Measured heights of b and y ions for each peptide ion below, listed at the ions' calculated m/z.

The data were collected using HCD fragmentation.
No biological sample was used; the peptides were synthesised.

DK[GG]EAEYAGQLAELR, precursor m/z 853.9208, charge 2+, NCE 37
175.119 / 3201 [y1+]
288.203 / 5000 [y2+]
358.172 / 1400 [b2+]
417.246 / 1100 [y3+]
487.215 / 2600 [b3+]
488.283 / 1801 [y4+]
558.252 / 800 [b4+]
601.367 / 1600 [y5+]
687.294 / 400 [b5+]
729.425 / 600 [y6+]
786.447 / 6602 [y7+]
850.358 / 300 [b6+]
857.484 / 7700 [y8+]
1020.547 / 10000 [y9+]
1149.590 / 6499 [y10+]
1220.627 / 9502 [y11+]
1349.670 / 7100 [y12+]

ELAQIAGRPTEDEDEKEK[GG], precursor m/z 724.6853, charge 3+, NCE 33
243.134 / 2500 [b2+]
261.156 / 2200 [y1+]
314.171 / 700 [b3+]
390.198 / 1300 [y2+]
442.230 / 1000 [b4+]
518.293 / 1300 [y3+]
519.291 / 300 [b10++]
555.314 / 300 [b5+]
647.336 / 1700 [y4+]
667.291 / 300 [y10++]
745.342 / 700 [y11++]
762.363 / 600 [y5+]
763.360 / 200 [b14++]
773.853 / 3201 [y12++]
809.371 / 10000 [y13++]
865.913 / 6099 [y14++]
891.405 / 500 [y6+]
929.943 / 1801 [y15++]
956.450 / 500 [b17++]
965.461 / 3601 [y16++]
1006.432 / 400 [y7+]
1135.475 / 200 [y8+]
1333.575 / 500 [y10+]

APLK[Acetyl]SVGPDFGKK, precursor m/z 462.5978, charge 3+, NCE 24
147.113 / 1429 [y1+]
169.097 / 1837 [b2+]
240.152 / 2245 [y4++]
282.181 / 408 [b3+]
332.229 / 1837 [y3+]
346.192 / 10000 [y6++]
348.208 / 817 [b7++]
374.703 / 8366 [y7++]
424.237 / 817 [y8++]
452.287 / 2449 [b4+]
467.753 / 1429 [y9++]
479.298 / 4489 [y4+]
539.319 / 3876 [b5+]
552.806 / 3062 [y10++]
594.325 / 4081 [y5+]
609.348 / 6736 [y11++]
638.387 / 1837 [b6+]
657.874 / 7145 [y12++]
691.377 / 5306 [y6+]
695.409 / 4694 [b7+]
748.399 / 5919 [y7+]
847.467 / 408 [y8+]
907.488 / 1429 [b9+]
934.499 / 1224 [y9+]

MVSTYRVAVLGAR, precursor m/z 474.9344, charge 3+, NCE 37
175.119 / 2400 [y1+]
231.116 / 700 [b2+]
246.156 / 100 [y2+]
303.178 / 700 [y3+]
416.262 / 1000 [y4+]
421.272 / 100 [y8++]
502.804 / 700 [y9++]
515.330 / 900 [y5+]
553.327 / 700 [y10++]
586.367 / 2200 [y6+]
596.844 / 10000 [y11++]
646.378 / 3201 [y12++]
685.436 / 2000 [y7+]